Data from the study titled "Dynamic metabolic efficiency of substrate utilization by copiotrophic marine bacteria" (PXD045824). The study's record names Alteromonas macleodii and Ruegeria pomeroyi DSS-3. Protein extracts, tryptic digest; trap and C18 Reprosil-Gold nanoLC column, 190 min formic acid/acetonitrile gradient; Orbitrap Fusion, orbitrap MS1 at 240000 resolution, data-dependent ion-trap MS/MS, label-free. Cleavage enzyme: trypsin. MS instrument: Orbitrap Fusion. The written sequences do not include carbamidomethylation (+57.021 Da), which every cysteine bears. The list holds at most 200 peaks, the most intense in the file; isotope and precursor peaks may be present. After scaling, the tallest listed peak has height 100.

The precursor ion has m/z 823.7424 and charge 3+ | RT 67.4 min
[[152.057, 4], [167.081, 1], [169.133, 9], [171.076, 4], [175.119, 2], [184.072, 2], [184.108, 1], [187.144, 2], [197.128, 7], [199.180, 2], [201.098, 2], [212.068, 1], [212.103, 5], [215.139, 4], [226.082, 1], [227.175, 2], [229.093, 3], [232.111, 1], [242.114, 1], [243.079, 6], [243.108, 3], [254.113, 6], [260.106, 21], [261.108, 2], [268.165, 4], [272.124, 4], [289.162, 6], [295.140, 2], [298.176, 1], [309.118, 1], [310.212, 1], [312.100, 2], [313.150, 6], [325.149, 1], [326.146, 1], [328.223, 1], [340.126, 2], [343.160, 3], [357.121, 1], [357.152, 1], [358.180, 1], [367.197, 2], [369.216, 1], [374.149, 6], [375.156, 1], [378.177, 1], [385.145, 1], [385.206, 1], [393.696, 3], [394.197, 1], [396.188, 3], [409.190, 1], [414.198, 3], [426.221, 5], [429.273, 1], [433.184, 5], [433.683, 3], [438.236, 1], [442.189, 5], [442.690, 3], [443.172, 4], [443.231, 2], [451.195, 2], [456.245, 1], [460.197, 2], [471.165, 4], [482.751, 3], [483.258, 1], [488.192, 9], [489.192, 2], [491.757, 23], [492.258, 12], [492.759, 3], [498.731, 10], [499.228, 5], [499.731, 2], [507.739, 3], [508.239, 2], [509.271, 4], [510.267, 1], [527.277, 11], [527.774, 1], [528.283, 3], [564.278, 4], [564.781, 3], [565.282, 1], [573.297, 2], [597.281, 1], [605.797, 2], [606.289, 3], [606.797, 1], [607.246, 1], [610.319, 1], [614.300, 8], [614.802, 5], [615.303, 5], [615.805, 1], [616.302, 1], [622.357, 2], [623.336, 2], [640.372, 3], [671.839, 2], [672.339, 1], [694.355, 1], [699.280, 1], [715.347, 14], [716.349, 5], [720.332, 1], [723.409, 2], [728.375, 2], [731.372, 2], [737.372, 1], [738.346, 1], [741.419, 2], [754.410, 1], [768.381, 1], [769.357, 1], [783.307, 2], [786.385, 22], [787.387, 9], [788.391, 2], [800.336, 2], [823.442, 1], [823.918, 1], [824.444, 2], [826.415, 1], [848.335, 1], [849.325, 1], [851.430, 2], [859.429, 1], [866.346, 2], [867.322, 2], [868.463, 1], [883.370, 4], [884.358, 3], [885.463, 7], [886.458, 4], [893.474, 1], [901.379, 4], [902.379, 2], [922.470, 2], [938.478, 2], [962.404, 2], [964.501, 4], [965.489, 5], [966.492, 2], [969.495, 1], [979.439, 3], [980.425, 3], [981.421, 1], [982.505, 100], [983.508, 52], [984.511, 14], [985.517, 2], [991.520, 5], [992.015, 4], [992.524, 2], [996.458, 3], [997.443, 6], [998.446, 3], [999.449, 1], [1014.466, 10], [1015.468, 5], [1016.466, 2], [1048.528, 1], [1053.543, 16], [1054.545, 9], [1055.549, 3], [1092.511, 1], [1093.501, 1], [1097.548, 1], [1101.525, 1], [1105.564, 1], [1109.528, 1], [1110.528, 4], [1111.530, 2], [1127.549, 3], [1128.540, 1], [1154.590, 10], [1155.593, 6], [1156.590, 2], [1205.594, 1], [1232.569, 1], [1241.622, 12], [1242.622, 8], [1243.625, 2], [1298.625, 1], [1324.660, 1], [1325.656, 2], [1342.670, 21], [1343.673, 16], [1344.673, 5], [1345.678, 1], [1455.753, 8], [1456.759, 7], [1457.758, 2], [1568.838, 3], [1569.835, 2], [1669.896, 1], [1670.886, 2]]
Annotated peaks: y1 +R at 175.119; y3 +GG at 289.162; y4 +H at 426.221; y6 +ST at 614.300; y7 +T at 715.347; y7 2+ at 358.180; y8 +A at 786.385; y8 2+ at 393.696; y9 2+ +V at 443.231; y10 +P at 982.505; y10 2+ at 491.757; y11 +A at 1053.543; y12 +T at 1154.590; y13 +S at 1241.622; y14 +T at 1342.670; y14 2+ at 671.839; y15 +I at 1455.753; y15 2+ at 728.375; y16 +L at 1568.838; y17 +T at 1669.896; y20 2+ +PNT at 991.520; y22 2+ +NN at 1105.564; y22 3+ at 737.372; b2 +MQ at 260.106; b3 +N at 374.149; b4 +N at 488.192; b7 +PNT at 800.336; b8 +T at 901.379; b9 +L at 1014.466; b10 +I at 1127.549; y4-NH3 at 409.190; y8-H2O at 768.381; y8-NH3 at 769.357; y10-H2O at 964.501; y10-H2O 2+ at 482.751; y14-H2O at 1324.660; b2-NH3 at 243.079; b3-NH3 at 357.121; b4-NH3 at 471.165; b7-NH3 at 783.307; b8-H2O at 883.370; b8-NH3 at 884.358; b9-H2O at 996.458; b9-NH3 at 997.443; b10-NH3 at 1110.528; a2 at 232.111; a4 at 460.197; internal PV-CO at 169.133; internal NP-CO at 184.108; internal TL-CO at 187.144; internal PV at 197.128; internal NN-CO at 201.098; internal NP at 212.103; internal TL at 215.139; internal NN at 229.093; internal QN at 243.108; internal APV at 268.165; internal PNT-H2O at 295.140; internal TLI-H2O at 310.212; internal PNT at 313.150; internal NNP at 326.146; internal TLI at 328.223; internal QNN at 357.152; internal TAPV at 369.216; internal PNTT at 414.198; internal TTLI at 429.273; internal PVATS at 456.245; b2 isotope at 261.108; b3 isotope at 375.156; y8 2+ isotope at 394.197; b4 isotope at 489.192; y10 2+ isotope at 492.258; y10 2+ 2nd isotope at 492.759; y6 isotope at 615.303; y6 2nd isotope at 616.302; y14 2+ isotope at 672.339; y7 isotope at 716.349; y8 isotope at 787.387; y8 2nd isotope at 788.391; b8 isotope at 902.379; y10 isotope at 983.508; y10 2nd isotope at 984.511; y10 3rd isotope at 985.517; y20 2+ isotope at 992.015; y20 2+ 2nd isotope at 992.524; b9-NH3 isotope at 998.446; b9-NH3 2nd isotope at 999.449; b9 isotope at 1015.468; b9 2nd isotope at 1016.466; y11 isotope at 1054.545; y11 2nd isotope at 1055.549; b10-NH3 isotope at 1111.530; y12 isotope at 1155.593; y12 2nd isotope at 1156.590; y13 isotope at 1242.622; y13 2nd isotope at 1243.625; y14-H2O isotope at 1325.656; y14 isotope at 1343.673; y14 2nd isotope at 1344.673; y14 3rd isotope at 1345.678; y15 isotope at 1456.759; y15 2nd isotope at 1457.758; y16 isotope at 1569.835; y17 isotope at 1670.886
Peptide matches:
- MQNNPNTTLITSTAPVATSTHGGR, probability 99%
Calculated mass: 2468.2078 Da
Error: -1.0 ppm
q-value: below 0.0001
Measured neutral mass: 2468.205 Da
Apparently also in the isolation window: LLSVMNQQGTPAETR/2 at m/z 822.92, with b2 at 227.175; y5 at 573.297; y7 at 731.372; y8 at 859.429; y10 at 1101.525; y11 at 1232.569